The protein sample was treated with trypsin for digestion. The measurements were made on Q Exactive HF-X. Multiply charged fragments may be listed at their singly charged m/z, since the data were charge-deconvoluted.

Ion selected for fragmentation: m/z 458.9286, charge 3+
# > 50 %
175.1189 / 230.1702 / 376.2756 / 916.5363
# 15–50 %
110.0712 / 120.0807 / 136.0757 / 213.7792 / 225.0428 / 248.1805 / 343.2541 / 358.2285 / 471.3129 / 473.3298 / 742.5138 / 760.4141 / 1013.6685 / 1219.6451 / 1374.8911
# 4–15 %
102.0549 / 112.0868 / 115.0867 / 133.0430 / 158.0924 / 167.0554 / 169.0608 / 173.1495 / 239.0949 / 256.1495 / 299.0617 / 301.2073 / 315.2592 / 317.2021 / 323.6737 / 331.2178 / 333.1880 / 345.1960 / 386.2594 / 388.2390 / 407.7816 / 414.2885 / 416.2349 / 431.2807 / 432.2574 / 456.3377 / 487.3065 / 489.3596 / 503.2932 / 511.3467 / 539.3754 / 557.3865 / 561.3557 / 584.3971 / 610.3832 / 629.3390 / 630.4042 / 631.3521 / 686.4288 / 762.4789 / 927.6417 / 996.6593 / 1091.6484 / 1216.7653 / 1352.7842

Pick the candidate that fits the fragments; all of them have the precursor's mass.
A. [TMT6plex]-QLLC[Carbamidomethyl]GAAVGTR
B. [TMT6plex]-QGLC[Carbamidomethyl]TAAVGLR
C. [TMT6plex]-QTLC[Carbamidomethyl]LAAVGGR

A, sequence [TMT6plex]-QLLC[Carbamidomethyl]GAAVGTR. Ion matches (b and y): 8 for A, 2 for B and 2 for C.

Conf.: near certain
Peak labels: 230.1702 whole tag; 175.1189 y1; 471.3129 b2; 358.2285 b1; 333.1880 y3; 158.0924 y1-NH3; 631.3521 y7; 503.2932 y5; 133.0430 immonium C(cam); 584.3971 b3; 112.0868 immonium R-NH3; 432.2574 y4